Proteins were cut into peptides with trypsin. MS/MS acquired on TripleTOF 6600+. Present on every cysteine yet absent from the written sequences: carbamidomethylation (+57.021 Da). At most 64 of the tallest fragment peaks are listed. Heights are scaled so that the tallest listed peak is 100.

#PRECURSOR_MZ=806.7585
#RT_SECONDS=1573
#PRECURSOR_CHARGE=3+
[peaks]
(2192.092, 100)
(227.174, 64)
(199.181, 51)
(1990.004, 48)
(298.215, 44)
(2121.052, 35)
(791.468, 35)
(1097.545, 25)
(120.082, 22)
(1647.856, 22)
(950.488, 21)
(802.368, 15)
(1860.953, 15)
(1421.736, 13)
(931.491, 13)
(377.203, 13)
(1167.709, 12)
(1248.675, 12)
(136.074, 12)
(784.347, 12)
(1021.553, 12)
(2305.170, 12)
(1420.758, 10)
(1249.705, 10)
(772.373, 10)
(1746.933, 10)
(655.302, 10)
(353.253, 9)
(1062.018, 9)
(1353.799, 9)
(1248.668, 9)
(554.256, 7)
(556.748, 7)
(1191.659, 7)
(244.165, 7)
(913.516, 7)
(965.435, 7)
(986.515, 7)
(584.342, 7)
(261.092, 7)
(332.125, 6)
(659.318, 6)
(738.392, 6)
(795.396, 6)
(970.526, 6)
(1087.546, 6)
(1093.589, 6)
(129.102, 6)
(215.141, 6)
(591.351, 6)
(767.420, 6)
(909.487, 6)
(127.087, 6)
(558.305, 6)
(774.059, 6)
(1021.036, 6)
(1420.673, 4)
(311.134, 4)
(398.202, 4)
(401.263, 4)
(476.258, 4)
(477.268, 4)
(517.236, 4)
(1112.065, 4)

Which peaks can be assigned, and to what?
2192.092 (y20); 227.174 (b2); 199.181 (a2); 1990.004 (y18); 298.215 (b3); 2121.052 (y19); 1647.856 (y15); 950.488 (y8); 1860.953 (y17); 377.203 (y3); 1248.675 (y11); 136.074 (imm Y); 1021.553 (b19 2+); 2305.170 (y21); 1420.758 (y13); 1746.933 (y16); 655.302 (b6-NH3); 1191.659 (y10); 986.515 (y18-H2O 2+); 261.092 (ME internal); 332.125 (AME internal); 738.392 (y6); 1087.546 (y20-H2O 2+); 129.102 (y1-H2O); 767.420 (y14 2+); 558.305 (b5)

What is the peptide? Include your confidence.
ILAMENVNIGDGIKPDYVVTEK 0.99